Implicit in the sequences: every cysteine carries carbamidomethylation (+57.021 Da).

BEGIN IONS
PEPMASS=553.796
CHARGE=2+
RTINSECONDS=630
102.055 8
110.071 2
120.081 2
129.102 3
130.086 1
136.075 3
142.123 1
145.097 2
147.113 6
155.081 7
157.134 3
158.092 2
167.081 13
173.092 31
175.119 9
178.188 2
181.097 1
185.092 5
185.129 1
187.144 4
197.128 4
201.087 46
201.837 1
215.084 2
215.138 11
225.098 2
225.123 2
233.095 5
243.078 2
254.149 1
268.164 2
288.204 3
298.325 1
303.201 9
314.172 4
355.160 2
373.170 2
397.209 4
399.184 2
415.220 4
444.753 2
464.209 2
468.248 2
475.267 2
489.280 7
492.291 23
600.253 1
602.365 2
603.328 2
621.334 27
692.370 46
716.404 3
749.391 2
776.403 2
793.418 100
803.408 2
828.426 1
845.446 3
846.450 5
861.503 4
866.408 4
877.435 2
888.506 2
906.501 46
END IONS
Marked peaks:
793.42  y7
692.37  y6
906.50  y8
201.09  b2
173.09  a2
621.33  y5
492.29  y4
215.14  int(IT)
175.12  y1
102.06  E immonium
187.14  int(IT-CO)
397.21  y7 2+
197.13  int(IT-H2O)
314.17  b3
415.22  b4
288.20  y2
603.33  y5-H2O
120.08  F immonium
468.25  b5-H2O
475.27  y4-NH3
158.09  y1-NH3
444.75  y8-H2O 2+
Call: AEITAEGFLR, firm
Monoisotopic mass: 1105.5768 Da
Intensity explained: 75%
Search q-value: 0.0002
Precursor neutral mass: 1105.577 Da

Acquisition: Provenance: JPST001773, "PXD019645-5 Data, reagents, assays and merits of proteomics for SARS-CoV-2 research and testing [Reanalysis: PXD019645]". The protease used was trypsin. Recorded on Orbitrap Fusion Lumos.